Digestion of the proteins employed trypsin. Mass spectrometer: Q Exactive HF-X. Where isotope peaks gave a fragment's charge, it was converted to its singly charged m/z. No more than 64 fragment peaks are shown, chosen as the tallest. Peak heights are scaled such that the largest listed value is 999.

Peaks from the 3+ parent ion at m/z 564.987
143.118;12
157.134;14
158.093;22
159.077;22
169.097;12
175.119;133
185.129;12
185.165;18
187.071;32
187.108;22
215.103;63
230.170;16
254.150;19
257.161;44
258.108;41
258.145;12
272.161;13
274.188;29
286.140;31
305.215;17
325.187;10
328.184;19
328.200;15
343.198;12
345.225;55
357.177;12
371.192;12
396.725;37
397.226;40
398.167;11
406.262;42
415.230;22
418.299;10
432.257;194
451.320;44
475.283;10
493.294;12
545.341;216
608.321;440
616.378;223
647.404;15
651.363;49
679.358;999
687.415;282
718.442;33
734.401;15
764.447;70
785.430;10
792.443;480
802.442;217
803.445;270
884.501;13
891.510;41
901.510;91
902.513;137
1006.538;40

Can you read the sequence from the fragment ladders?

The neutral mass is 1691.939 Da for the 3+ precursor at m/z 564.987.

y series from the C-terminal end, starting value H2O + H+ (19.018):
y1 175.119: +156.101 = R
y2 274.188: +99.069 = V
y3 345.225: +71.037 = A
y4 432.257: +87.032 = S
y5 545.341: +113.084 = L/I
y6 616.378: +71.037 = A
y7 687.415: +71.037 = A
y8 802.442: +115.027 = D
y9 901.510: +99.068 = V
Last y -> MH+ (whole peptide): 791.44 = an unread stretch

b ladder as read from the N-terminus, with a proton (1.007) as the base:
b1 406.262: +405.255 = T with the terminal +304.21
b2 493.294: +87.032 = S
b3 608.321: +115.027 = D
b4 679.358: +71.037 = A
b5 792.443: +113.085 = L/I
b6 891.510: +99.067 = V
b7 1006.538: +115.028 = D

Peptide match (tmtpro)-TSDAIVDAALSAVR; calc. mass 1691.938 Da. The masses do not tell L from I, so that choice is not read from the ladders.

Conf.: firm
Explained peaks: 175.119 [y1] | 274.188 [y2] | 345.225 [y3] | 432.257 [y4] | 545.341 [y5] | 616.378 [y6] | 687.415 [y7] | 802.442 [y8] | 901.510 [y9] | 406.262 [b1] | 493.294 [b2] | 608.321 [b3] | 679.358 [b4] | 792.443 [b5] | 891.510 [b6] | 1006.538 [b7] | 158.093 [y1-NH3] | 257.161 [y2-NH3] | 328.200 [y3-NH3] | 415.230 [y4-NH3] | 475.283 [b2-H2O] | 651.363 [a4] | 764.447 [a5] | 157.134 [internal AI-CO] | 159.077 [internal SA] | 185.129 [internal AI] | 187.071 [internal DA] | 187.108 [internal VD-CO] | 215.103 [internal VD] | 254.150 [internal ALS-H2O] | 258.108 [internal DAA] | 258.145 [internal SAV] | 272.161 [internal ALS] | 286.140 [internal VDA] | 328.184 [internal IVD] | 343.198 [internal AALS] | 357.177 [internal VDAA] | 371.192 [internal DAAL] | 305.215 [cleaved tag]